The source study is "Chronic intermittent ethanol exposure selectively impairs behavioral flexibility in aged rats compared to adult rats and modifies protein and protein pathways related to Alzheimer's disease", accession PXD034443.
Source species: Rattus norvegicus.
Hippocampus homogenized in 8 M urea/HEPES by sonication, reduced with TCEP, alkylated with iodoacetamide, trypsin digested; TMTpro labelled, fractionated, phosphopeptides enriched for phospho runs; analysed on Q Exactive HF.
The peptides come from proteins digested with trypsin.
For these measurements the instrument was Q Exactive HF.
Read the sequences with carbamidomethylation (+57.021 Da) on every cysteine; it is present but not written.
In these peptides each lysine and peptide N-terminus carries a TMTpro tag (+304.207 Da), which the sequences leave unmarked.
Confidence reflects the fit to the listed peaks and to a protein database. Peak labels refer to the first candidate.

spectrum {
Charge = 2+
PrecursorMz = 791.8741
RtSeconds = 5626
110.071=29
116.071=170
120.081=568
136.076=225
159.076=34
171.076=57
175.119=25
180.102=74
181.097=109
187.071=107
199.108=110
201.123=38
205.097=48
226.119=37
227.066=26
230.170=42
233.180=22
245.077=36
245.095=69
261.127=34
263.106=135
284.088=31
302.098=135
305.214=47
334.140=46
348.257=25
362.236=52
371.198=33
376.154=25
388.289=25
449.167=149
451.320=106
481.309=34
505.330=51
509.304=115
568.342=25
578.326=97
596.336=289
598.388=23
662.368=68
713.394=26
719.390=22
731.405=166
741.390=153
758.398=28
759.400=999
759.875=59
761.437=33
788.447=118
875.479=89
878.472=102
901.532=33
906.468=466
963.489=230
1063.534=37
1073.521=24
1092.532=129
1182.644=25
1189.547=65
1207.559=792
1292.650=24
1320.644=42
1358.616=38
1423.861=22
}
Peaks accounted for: y1+ +P (116.071), y2+ +M[Oxidation] (263.106), b1+ +G (362.236), b2+ +F (509.304), b3+ +S (596.336), b4+ +Y (759.400), b5+ +F (906.468), b6+ +G (963.489), b7+ +E (1092.532), b8+ +D (1207.559), b9+ +L (1320.644), y2-CH4SO+ (199.108), y2-H2O+ (245.095), b3-H2O+ (578.326), b4-H2O+ (741.390), b8-H2O+ (1189.547), a2+ (481.309), a3+ (568.342), a4+ (731.405), a5+ (878.472), a9+ (1292.650), precursor-CH4SO++ (759.875), internal GE-CO (159.076), internal GE (187.071), internal FG (205.097), internal ED-H2O (227.066), internal ED (245.077), internal LM[Oxidation] (261.127), internal GED-H2O (284.088), internal GED (302.098), internal FGE (334.140), internal DLM[Oxidation] (376.154), internal FGED (449.167), F immonium (120.081), Y immonium (136.076), cleaved tag (305.214)
Rank 1: GFSYFGEDLM[Oxidation]P - 0.99
Modified residues: oxidation on M10; Formula: C67[13C]7H104N12[15N]2O22S; Monoisotopic mass: 1581.7346 Da; Share of listed intensity explained: 82%; Backbone bonds with an ion: 10 of 10; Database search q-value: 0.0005; Protein's organism: Rattus norvegicus; Observed mass: 1581.734 Da